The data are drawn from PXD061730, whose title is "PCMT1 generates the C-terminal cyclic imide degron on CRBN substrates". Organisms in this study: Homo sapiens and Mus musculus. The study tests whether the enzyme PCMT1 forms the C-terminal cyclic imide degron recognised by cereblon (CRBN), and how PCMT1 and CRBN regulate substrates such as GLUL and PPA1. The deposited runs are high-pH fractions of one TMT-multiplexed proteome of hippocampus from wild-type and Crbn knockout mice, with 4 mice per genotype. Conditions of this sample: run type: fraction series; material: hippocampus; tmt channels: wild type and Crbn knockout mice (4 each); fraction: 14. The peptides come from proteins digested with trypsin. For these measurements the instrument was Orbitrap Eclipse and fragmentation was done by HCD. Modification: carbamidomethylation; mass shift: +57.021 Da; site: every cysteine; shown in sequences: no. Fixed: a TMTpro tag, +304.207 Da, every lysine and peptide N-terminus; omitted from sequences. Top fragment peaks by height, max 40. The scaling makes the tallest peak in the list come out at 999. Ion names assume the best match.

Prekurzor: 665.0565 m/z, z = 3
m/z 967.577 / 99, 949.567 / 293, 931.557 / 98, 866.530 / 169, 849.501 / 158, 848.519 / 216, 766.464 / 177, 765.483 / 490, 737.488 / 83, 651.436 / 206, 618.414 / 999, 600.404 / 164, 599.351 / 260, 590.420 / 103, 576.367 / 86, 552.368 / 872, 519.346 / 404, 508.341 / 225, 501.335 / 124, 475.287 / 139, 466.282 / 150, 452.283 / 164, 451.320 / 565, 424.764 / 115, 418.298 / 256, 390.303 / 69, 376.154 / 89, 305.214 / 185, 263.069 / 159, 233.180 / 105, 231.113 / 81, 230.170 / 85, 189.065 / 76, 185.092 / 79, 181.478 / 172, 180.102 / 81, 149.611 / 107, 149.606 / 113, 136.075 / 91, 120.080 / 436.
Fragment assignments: 451.320 y1 | 552.368 y2 | 651.436 y3 | 766.464 y4 | 418.298 b1 | 519.346 b2 | 618.414 b3 | 765.483 b4 | 866.530 b5 | 967.577 b6 | 849.501 y5-CH4SO | 501.335 b2-H2O | 600.404 b3-H2O | 848.519 b5-H2O | 949.567 b6-H2O | 390.303 a1 | 590.420 a3 | 737.488 a4 | 263.069 int M[Oxidation]D | 376.154 int LM[Oxidation]D | 120.080 immonium F | 305.214 cleaved tag
Possible sequences:
#1 LTVFTTLM[Oxidation]DVTK	99%
Modified residues: oxidation on M8 | Chemical formula: C78[13C]14H155N15[15N]4O26S | Theoretical neutral mass: 1992.1462 Da | Matched intensity: 74% | Bond coverage: 10 of 11 | From protein: Acid ceramidase (Asah1, Q9WV54) | Residues: 366-377